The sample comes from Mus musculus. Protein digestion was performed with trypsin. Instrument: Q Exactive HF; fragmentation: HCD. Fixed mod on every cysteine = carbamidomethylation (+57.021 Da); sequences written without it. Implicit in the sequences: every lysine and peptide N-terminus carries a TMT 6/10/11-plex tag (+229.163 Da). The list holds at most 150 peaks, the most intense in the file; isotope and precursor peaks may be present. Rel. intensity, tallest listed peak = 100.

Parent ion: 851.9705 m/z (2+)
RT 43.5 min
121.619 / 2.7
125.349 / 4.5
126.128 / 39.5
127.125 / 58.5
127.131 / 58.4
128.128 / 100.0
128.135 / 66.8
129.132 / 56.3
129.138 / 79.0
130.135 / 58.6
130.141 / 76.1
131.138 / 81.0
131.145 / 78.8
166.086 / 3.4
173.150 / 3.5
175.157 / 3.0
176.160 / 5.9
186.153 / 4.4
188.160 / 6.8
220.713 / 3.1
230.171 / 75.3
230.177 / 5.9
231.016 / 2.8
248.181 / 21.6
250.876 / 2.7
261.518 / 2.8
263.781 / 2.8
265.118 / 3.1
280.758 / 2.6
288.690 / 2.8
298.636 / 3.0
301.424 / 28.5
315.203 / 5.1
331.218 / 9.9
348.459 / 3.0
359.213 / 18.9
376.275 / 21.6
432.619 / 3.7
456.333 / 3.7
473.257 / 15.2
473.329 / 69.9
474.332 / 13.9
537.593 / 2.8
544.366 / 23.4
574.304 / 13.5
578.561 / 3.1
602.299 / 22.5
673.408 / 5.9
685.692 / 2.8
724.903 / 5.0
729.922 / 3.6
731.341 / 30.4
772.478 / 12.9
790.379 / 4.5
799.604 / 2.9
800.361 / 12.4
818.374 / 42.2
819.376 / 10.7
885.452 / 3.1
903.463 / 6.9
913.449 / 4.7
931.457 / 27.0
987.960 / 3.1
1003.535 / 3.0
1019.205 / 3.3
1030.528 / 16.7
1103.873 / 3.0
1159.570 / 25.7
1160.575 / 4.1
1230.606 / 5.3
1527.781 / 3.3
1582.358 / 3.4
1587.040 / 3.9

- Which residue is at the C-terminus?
  K (lysine).

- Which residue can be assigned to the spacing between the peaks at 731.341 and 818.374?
  Spacing 87.033 -> serine (S), residue mass 87.032.

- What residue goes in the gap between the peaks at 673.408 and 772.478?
  The distance between the peaks is 99.070, which fits the residue mass of valine (V), 99.068.

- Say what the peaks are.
  y1 (376.275) | y2 (473.329) | y3 (544.366) | y4 (673.408) | y5 (772.478) | b1 (359.213) | b2 (473.257) | b3 (602.299) | b4 (731.341) | b5 (818.374) | b6 (931.457) | b7 (1030.528) | b8 (1159.570) | b9 (1230.606) | b5-H2O (800.361) | b6-H2O (913.449) | a1 (331.218) | a3 (574.304) | a5 (790.379) | a6 (903.463) | tag ion (230.171) | tag reporter (126.128) | tag reporter (127.125) | tag reporter (127.131) | tag reporter (128.128) | tag reporter (128.135) | tag reporter (129.132) | tag reporter (129.138) | tag reporter (130.135) | tag reporter (130.141) | tag reporter (131.138) | tag reporter (131.145) | y2 isotope (474.332) | b5 isotope (819.376) | b8 isotope (1160.575)

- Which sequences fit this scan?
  {"ENEESIVEAPK": "99%"}

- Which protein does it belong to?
  G-protein coupled receptor-associated sorting protein 1 (Gprasp1, Q5U4C1), residues 752 to 762.